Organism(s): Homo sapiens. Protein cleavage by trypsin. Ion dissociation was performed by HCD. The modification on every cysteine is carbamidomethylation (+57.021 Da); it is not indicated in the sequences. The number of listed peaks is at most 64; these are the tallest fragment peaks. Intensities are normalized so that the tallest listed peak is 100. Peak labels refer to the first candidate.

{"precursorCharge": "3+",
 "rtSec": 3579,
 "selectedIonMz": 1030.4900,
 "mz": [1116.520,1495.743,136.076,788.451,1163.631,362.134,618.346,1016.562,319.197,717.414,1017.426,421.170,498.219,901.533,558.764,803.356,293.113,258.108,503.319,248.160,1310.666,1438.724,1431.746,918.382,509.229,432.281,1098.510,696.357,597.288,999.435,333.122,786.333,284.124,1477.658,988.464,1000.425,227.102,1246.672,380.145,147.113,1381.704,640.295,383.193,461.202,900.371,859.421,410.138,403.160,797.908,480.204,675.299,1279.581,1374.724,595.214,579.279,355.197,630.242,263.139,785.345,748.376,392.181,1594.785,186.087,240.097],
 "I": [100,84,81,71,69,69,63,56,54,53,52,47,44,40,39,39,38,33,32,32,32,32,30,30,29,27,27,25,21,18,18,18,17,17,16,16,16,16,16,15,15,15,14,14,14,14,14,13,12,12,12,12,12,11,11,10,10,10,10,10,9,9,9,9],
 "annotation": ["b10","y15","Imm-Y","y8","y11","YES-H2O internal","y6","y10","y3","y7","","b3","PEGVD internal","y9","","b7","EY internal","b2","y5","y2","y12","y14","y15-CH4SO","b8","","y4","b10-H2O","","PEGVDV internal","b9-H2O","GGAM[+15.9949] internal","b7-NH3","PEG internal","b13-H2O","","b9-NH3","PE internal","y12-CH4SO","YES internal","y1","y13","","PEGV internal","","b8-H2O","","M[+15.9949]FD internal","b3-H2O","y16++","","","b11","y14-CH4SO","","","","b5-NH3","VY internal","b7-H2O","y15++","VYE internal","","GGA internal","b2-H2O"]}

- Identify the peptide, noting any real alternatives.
  QEYPEGVDVVYESVGGAM[+15.9949]FDLAVDALATK
Confidence: high, 99%

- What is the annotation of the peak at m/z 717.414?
  The ion observed at m/z 717.414 is y7. It represents the last 7 residues (VDALATK), charge 1+.

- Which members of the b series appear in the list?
  b2, b3, b7, b8, b10 and b11.

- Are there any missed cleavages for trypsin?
  Missed sites: 0.